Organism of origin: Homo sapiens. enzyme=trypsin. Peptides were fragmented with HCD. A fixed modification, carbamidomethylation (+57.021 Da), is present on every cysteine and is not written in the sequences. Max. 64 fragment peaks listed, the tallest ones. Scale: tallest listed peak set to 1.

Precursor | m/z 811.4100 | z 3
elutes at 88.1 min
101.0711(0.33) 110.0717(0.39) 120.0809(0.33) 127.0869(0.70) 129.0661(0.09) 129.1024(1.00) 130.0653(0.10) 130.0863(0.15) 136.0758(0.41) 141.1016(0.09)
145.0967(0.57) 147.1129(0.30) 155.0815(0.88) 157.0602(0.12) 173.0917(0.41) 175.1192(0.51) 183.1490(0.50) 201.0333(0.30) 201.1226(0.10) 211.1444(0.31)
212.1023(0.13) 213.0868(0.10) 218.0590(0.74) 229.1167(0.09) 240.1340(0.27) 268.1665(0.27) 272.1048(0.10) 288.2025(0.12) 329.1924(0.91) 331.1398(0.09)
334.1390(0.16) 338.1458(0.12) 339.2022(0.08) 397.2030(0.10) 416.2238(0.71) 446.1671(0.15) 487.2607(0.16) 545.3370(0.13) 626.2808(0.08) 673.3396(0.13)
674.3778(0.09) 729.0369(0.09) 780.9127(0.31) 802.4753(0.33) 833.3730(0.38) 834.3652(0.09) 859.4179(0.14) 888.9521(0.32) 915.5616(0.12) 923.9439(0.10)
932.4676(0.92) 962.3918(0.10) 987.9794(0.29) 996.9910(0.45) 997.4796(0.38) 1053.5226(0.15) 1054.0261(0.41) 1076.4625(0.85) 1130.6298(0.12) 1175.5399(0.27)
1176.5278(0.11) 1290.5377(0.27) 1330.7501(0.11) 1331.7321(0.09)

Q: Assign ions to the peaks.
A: 147.1129 y1 +K, 545.3370 y4 +RLE, 674.3778 y5 +E, 802.4753 y6 +K, 915.5616 y7 +L, 780.9127 y13(2+), 888.9521 y15(2+) +SE, 932.4676 y16(2+) +S, 996.9910 y17(2+) +E, 1053.5226 y18(2+) +L, 173.0917 b2 +TA, 129.1024 y1-18, 130.0863 y1-17, 923.9439 y16-17(2+), 987.9794 y17-18(2+), 155.0815 b2-18, 212.1023 b3-18, 145.0967 a2, 268.1665 internal GPL, 339.2022 internal AGPL, 101.0711 imm Q

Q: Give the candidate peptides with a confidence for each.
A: TAGPLESSETEEASQLKERLEK, high, 99%

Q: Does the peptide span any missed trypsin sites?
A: Cleavage did not occur after K17 and R19; the total is 2.

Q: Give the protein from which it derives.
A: Ribosome-binding protein 1 (RRBP1, Q9P2E9), residues 1334 to 1355.

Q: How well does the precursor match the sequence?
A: Error +0.1 ppm vs. calculated m/z 811.4099.

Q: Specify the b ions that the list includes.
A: b2.